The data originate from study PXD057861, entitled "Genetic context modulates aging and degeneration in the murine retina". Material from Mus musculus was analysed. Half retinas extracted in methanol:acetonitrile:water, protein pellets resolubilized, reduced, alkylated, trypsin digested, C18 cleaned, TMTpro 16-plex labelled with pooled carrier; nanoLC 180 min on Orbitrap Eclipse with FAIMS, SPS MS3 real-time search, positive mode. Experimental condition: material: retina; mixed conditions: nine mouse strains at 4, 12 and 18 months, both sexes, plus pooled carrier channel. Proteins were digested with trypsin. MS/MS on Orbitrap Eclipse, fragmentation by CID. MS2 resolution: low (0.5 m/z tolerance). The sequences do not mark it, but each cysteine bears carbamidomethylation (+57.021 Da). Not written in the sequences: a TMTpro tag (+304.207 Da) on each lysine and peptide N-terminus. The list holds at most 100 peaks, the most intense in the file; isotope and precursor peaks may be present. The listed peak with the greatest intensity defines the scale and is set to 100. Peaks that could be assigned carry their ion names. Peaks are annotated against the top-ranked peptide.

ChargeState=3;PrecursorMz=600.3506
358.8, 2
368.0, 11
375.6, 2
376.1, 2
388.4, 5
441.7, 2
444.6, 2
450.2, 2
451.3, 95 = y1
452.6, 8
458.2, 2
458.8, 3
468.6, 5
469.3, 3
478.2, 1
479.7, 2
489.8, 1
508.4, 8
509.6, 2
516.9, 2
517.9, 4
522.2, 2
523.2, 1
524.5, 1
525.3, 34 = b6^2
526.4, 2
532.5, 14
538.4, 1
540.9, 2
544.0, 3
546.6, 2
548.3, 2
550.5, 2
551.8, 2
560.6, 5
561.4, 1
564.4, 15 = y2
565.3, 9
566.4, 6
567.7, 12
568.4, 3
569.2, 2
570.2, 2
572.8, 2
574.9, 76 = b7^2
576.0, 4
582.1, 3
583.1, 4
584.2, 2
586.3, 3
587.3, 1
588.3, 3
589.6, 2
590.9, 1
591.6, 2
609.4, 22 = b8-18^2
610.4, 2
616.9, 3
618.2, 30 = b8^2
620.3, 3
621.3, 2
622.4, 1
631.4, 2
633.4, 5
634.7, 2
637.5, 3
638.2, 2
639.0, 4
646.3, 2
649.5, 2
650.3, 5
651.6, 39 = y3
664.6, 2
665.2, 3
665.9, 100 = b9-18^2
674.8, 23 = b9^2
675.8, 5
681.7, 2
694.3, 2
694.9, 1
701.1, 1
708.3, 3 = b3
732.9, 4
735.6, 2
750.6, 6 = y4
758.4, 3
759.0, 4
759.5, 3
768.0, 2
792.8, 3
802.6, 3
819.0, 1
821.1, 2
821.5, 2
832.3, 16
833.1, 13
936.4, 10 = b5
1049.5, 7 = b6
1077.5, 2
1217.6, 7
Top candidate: CGWLDLVSLK
How sure: high, 99%
Mods: only the fixed ones; Monoisotopic mass: 1798.0308 Da; Precursor error: -0.5 ppm; Explained intensity: 61%; Backbone bonds with an ion: 6 of 9; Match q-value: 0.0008; Source protein: Adenylosuccinate synthetase isozyme 2 (Adss2, P46664); Order not fixed by the main ion series: C1-W3, L4-D5